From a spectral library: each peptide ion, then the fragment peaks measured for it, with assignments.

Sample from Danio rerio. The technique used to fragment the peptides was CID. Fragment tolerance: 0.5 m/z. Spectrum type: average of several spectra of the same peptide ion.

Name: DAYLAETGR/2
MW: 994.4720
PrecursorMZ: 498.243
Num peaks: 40
232.0 14
305.0 18
333.2 25 y3
350.2 44 b3
351.2 12 b3+i
405.2 30 y7^2
405.8 14
457.8 9
458.6 8
462.2 63 y4
463.2 73 b4
464.2 16 b4+i
465.2 7
471.4 8
475.2 14
475.8 13
480.2 7
481.4 8
485.0 8
487.8 8
489.2 65 parent-18^2
490.2 12
490.8 7
491.2 8
491.8 9
493.0 7
496.2 17
516.2 14 b5-18 or y5-17
533.4 100 y5
534.2 65
535.4 12
645.4 19
646.4 70 y6
647.4 23 y6+i
663.4 14 b6
764.4 11 b7
765.4 8
808.8 10
809.4 17 y7
810.4 10 y7+i
Assignment confidence: high

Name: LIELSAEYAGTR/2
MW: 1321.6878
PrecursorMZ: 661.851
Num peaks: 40
276.0 14
333.2 35 y3
334.0 16
356.2 14 b3
403.8 15
404.2 21 y4
404.8 22
405.2 13
556.4 14 b5
567.4 37 y5
599.4 13 a6
609.4 27 b6-18
609.8 28
627.4 17 b6
642.4 14
644.0 19
644.8 13
645.4 29
650.8 16
651.2 14
652.8 100 parent-18^2
653.4 69
653.8 47
655.2 14
655.8 45
696.4 34 y6
697.4 13 y6+i
756.4 18 b7
767.4 36 y7
854.4 49 y8
855.4 22 y8+i
856.4 16
919.4 14 b8
967.6 21 y9
968.4 14 y9+i
990.4 27 b9
991.4 14 b9+i
1047.6 14 b10
1096.6 30 y10
1097.6 21 y10+i
Assignment confidence: high

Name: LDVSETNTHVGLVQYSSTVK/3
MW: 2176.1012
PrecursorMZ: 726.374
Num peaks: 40
521.0 28 y5
624.4 37
625.0 40
625.4 28
633.6 45
635.0 26
644.6 27
650.0 32
674.0 25
674.6 61
683.2 29
684.0 42
685.2 25
709.6 31
714.2 27
714.8 30
720.0 33
720.4 60 parent-18^3
721.0 60
721.6 28
722.4 30
812.2 59 y7
813.2 42
817.2 43
817.6 50 y15^2
818.6 26
829.6 39
872.2 50
881.8 28 y16^2
882.6 32
911.4 30 y8
925.2 100
925.8 38 y17^2
926.2 50
926.6 33
974.8 58
975.2 84 y18^2
1015.6 34
1016.2 32 b19^2
1032.8 40 y19^2
Assignment confidence: high

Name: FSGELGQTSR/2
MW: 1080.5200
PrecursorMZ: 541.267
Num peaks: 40
207.0 12 a2
235.0 14 b2
262.2 9 y2
363.2 29 y3
403.2 13 b4-18
421.2 22 b4
489.2 10
490.4 12
491.4 14 y4
500.8 13
501.4 15
501.8 19
510.2 9
511.2 9
516.4 20 b5-18
517.4 11
519.8 34
520.4 15
520.8 10
522.4 10
522.8 10
523.4 12
523.8 21
524.4 13
524.8 9
530.4 10
531.4 11
532.4 76 parent-18^2
532.8 56
533.4 17
533.8 12
534.4 28 b5
535.4 9 b5+i
548.4 100 y5
549.4 30 y5+i
550.4 10
661.4 85 y6
662.4 29 y6+i
847.4 54 y8
848.4 23 y8+i
Assignment confidence: high